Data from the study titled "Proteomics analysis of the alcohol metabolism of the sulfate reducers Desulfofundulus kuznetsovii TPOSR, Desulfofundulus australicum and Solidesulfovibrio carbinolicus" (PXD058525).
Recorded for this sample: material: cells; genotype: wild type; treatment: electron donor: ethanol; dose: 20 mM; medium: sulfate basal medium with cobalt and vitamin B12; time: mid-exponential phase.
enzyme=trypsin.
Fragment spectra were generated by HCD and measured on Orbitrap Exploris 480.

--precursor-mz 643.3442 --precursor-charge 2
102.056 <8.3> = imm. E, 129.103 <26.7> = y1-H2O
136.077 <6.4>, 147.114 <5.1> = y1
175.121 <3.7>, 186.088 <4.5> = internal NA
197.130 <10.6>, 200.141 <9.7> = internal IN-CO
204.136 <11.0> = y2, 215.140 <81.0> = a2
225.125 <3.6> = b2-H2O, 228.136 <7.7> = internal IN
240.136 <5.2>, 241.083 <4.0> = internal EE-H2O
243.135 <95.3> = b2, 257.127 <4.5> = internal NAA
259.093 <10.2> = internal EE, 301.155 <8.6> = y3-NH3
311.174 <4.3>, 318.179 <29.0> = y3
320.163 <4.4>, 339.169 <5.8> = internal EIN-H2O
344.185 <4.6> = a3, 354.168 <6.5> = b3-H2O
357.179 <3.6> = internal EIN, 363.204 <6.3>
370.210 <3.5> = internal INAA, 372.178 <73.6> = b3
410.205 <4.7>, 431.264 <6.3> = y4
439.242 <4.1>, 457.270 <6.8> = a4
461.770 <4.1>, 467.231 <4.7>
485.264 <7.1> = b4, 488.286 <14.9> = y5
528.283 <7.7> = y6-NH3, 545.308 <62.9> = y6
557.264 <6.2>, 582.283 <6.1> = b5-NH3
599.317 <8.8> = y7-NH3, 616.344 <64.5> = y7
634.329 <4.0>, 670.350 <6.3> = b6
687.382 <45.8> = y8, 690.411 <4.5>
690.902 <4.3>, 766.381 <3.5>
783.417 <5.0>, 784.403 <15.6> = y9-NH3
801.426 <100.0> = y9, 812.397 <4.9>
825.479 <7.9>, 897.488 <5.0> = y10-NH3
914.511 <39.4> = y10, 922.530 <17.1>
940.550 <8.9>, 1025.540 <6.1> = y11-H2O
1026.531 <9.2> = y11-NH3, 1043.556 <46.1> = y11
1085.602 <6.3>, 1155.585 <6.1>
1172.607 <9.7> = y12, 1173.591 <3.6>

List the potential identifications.
LEEINAAGGINGK
Reliability: near certain, 99%

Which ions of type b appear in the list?
b2, b3, b4 and b6.

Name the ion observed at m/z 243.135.
m/z 243.135 is assigned as b2, that is, the first 2 residues (LE), charge 1+.

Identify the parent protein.
Branched chain amino acid ABC transporter substrate-binding protein (C3Y92_10800, A0A4P6HKD2, Solidesulfovibrio carbinolicus), residues 59 to 71.

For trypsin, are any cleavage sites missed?
None present.